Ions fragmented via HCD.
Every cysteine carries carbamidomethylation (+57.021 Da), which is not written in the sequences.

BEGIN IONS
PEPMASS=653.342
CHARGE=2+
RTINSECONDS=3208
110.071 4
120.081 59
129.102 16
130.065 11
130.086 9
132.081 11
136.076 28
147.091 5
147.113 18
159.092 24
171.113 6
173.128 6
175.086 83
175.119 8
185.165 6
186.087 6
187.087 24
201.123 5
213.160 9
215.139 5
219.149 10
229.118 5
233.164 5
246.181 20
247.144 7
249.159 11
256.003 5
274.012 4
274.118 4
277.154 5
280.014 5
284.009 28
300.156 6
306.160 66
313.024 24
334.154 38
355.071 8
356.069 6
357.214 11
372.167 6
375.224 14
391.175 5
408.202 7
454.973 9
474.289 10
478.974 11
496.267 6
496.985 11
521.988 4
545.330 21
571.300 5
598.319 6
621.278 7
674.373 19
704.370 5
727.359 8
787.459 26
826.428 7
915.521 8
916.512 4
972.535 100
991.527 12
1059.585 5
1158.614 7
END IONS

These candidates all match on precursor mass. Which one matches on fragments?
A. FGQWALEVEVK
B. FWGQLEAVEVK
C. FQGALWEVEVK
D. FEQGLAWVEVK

Result: B, FWGQLEAVEVK. How many b and y ions match? 6 for A, 12 for B, 5 for C and 5 for D.

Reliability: strong
Identified fragments: 972.535: y9 | 306.160: a2 | 120.081: Imm-F | 334.154: b2 | 787.459: y7 | 159.092: Imm-W | 545.330: y5 | 246.181: y2 | 674.373: y6 | 147.113: y1 | 129.102: y1-H2O | 375.224: y3 | 357.214: y3-H2O | 474.289: y4 | 130.086: y1-NH3 | 915.521: y8 | 1158.614: y10 | 171.113: internal-AV | 186.087: internal-GQ | 300.156: internal-EAV | 372.167: internal-WGQ | 391.175: b3 | 229.118: internal-VE | 571.300: y10-NH3^2 | 201.123: internal-VE-CO